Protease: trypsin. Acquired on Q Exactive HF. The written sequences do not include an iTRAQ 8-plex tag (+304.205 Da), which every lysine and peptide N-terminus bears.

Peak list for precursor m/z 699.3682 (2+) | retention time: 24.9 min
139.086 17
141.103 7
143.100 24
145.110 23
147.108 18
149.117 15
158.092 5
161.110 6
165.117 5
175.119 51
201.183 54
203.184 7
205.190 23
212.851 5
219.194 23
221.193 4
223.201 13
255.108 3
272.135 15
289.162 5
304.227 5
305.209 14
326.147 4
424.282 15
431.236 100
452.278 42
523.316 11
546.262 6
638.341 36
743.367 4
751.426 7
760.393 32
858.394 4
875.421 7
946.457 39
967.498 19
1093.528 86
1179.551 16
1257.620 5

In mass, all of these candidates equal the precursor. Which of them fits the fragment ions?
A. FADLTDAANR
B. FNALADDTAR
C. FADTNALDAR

FADLTDAANR, labeled A. Matched b and y ion counts: 12 for A, 3 for B and 7 for C.

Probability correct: 99%
Marked peaks: y1 at 175.12, y2 at 289.16, y4 at 431.24, y5 at 546.26, y7 at 760.39, y8 at 875.42, y9 at 946.46, b1 at 452.28, b2 at 523.32, b3 at 638.34, b4 at 751.43, b6 at 967.50, y1-NH3 at 158.09, y2-NH3 at 272.14, y7-NH3 at 743.37, y8-NH3 at 858.39, a1 at 424.28